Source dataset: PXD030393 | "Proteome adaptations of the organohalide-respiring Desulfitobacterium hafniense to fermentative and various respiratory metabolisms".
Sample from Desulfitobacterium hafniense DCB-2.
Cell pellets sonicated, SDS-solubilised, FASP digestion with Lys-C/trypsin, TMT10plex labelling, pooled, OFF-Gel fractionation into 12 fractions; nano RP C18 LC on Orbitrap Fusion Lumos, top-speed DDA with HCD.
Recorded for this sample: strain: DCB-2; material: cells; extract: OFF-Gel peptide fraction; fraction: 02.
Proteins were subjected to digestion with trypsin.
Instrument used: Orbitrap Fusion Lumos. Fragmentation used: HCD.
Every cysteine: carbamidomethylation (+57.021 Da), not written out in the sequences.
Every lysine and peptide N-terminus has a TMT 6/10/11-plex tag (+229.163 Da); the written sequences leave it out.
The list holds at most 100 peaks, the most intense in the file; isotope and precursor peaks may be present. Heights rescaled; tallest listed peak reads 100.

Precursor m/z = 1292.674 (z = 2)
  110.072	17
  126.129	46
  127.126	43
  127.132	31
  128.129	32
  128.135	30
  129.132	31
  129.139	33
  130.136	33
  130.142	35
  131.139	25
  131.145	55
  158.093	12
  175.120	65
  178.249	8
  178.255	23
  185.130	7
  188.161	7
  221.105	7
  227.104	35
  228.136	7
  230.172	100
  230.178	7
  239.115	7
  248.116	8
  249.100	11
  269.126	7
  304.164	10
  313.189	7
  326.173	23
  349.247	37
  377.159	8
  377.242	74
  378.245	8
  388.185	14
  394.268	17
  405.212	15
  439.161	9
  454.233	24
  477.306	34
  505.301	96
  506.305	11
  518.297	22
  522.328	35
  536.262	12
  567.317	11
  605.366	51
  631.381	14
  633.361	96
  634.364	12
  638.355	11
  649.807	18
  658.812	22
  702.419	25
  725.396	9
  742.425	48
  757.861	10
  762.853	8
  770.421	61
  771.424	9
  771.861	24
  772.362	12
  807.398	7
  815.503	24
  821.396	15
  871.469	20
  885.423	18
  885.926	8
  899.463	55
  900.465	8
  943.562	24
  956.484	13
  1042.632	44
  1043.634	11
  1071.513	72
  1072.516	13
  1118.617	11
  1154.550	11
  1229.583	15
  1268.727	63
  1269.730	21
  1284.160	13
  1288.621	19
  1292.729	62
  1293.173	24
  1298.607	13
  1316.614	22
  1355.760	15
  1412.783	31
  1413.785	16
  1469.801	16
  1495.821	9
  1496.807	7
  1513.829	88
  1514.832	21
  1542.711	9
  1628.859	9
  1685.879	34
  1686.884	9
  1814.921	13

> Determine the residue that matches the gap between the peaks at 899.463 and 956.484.
The residue matching the gap of 57.021 is glycine (G), residue mass 57.021.

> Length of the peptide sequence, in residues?
The peptide has 21 residues.

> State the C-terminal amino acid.
Arginine (R).

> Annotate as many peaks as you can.
175.120 (y1), 304.164 (y2), 405.212 (y3), 518.297 (y4), 631.381 (y5), 702.419 (y6), 815.503 (y7), 943.562 (y8), 1042.632 (y9), 1268.727 (y11), 1355.760 (y12), 1412.783 (y13), 1513.829 (y14), 1628.859 (y15), 1685.879 (y16), 1814.921 (y17), 377.242 (b1), 505.301 (b2), 633.361 (b3), 770.421 (b4), 899.463 (b5), 956.484 (b6), 1071.513 (b7), 1229.583 (b9), 1316.614 (b10), 658.812 (b10²⁺), 1542.711 (b12), 771.861 (b12²⁺), 821.396 (b13²⁺), 885.423 (b14²⁺), 158.093 (y1-NH3), 388.185 (y3-NH3), 1495.821 (y14-H2O), 1154.550 (b8-H2O), 1298.607 (b10-H2O), 649.807 (b10-H2O²⁺), 762.853 (b12-H2O²⁺), 349.247 (a1), 477.306 (a2), 605.366 (a3), 742.425 (a4), 871.469 (a5), 1288.621 (a10), 1284.160 (parent-NH3²⁺), 185.130 (int(IA)), 227.104 (int(PE)), 228.136 (int(VQ)), 313.189 (int(QIA)), 326.173 (int(PEV)), 439.161 (int(HEGD)), 454.233 (int(PEVQ)), 567.317 (int(PEVQI)), 638.355 (int(PEVQIA)), 110.072 (imm H), 230.172 (intact tag), 126.129 (tag reporter), 127.126 (tag reporter), 127.132 (tag reporter), 128.129 (tag reporter), 128.135 (tag reporter), 129.132 (tag reporter), 129.139 (tag reporter), 130.136 (tag reporter), 130.142 (tag reporter), 131.139 (tag reporter), 131.145 (tag reporter), 378.245 (b1 13C), 506.305 (b2 13C), 634.364 (b3 13C), 771.424 (b4 13C), 772.362 (b12²⁺ 13C), 885.926 (b14²⁺ 13C), 900.465 (b5 13C), 1043.634 (y9 13C), 1072.516 (b7 13C), 1269.730 (y11 13C), 1413.785 (y13 13C), 1514.832 (y14 13C), 1686.884 (y16 13C)

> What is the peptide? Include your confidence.
FQQHEGDTGSPEVQIALLTER (prob. 99%)

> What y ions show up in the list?
y1, y2, y3, y4, y5, y6, y7, y8, y9, y11, y12, y13, y14, y15, y16 and y17.

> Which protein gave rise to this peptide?
Small ribosomal subunit protein uS15 (rpsO, Q24UJ1), residues 14 to 34.